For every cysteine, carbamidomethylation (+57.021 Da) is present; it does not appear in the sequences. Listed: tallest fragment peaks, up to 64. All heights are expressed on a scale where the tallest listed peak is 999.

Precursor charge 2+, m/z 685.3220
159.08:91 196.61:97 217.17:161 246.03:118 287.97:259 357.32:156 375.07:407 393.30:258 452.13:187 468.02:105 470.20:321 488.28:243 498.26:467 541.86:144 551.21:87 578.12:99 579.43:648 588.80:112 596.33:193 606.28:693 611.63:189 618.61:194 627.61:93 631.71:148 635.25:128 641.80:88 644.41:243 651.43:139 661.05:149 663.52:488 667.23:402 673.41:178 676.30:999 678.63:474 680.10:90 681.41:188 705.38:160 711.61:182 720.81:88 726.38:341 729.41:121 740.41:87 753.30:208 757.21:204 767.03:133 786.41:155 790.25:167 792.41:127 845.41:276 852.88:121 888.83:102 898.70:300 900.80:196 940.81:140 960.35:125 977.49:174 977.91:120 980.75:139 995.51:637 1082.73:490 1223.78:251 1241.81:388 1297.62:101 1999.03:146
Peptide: SAESPGDFGEFVK
Confidence: 0.99
Could also be: none close
Molecular formula: C61H88N14O22; Calculated monoisotopic mass: 1368.6198 Da; Precursor error: +7.1 ppm; Matched intensity: 46%; Bonds covered: 10 of 12; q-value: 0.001; Protein: Large ribosomal subunit protein uL1 (rplA, A0A975BHK9); Observed mass: 1368.629 Da; Order not fixed by the main ion series: G6-D7, G9-E10
Annotation: b2 at 159.08, y2 at 246.03, b3 at 287.97, b4-H2O at 357.32, b4 at 375.07, y3 at 393.30, y9²⁺ at 498.26, y10²⁺ at 541.86, y5 at 579.43, y11²⁺ at 606.28, y12²⁺ at 641.80, b7 at 644.41, precursor-H2O²⁺ at 676.30, y6 at 726.38, y8 at 898.70, b10 at 977.49, y9 at 995.51, y10 at 1082.73, b12 at 1223.78

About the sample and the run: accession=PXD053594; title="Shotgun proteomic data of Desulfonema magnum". organism=Desulfonema magnum str. Montpellier. Sample details: material: cells; medium: fumarate; extract: whole-cell lysate, in-solution tryptic digest (shotgun). Proteins were cut into peptides with trypsin. Instrument used: Bruker Daltonics amaZon series. Low-resolution MS/MS; allow 0.5 m/z on fragment masses.